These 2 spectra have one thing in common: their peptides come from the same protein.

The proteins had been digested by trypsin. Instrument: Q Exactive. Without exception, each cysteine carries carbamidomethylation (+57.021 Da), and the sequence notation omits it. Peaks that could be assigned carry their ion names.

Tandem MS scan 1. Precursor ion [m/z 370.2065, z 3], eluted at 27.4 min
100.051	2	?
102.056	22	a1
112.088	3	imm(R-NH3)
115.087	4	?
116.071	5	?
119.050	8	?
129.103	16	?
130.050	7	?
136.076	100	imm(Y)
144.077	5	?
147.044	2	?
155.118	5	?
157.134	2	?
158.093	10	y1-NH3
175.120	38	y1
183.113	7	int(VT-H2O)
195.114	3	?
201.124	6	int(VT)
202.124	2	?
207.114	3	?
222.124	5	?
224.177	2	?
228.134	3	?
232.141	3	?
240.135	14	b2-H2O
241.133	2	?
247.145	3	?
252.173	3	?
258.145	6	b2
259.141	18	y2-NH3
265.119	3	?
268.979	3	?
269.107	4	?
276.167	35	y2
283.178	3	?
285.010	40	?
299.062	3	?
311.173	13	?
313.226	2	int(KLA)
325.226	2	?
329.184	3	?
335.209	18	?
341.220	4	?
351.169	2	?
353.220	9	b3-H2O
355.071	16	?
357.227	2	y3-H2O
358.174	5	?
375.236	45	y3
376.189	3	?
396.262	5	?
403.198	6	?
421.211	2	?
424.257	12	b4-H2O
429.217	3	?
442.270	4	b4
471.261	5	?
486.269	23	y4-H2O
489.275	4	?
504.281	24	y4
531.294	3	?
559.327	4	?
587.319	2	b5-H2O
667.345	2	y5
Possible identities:
#1 EKLAYEVTR, 0.99

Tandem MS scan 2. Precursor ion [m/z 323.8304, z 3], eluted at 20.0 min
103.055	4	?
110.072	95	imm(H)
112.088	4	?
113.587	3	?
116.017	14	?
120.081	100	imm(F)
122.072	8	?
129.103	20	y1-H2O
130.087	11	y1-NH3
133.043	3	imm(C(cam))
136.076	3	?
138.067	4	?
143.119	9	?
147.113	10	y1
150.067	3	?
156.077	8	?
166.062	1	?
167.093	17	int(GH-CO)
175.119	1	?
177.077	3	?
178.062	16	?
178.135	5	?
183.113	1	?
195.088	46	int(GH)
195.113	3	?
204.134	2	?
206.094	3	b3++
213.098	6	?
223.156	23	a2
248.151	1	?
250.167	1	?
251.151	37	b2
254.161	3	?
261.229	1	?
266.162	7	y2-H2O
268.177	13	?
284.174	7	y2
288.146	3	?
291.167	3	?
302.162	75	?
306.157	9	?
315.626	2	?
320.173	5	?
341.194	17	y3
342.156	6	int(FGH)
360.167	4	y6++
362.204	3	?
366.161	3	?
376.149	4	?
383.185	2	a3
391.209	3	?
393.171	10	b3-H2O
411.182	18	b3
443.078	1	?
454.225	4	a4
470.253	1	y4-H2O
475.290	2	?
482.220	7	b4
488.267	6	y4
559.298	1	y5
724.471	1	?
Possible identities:
#1 HLCAFGHK, 0.99

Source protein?
Tyrosine--tRNA ligase (tyrS, A0A0B7H1I0, Treponema phagedenis).

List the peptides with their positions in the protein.
HLCAFGHK (58-65), EKLAYEVTR (289-297).

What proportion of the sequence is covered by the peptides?
They account for 17 of the protein's 406 residues (4%).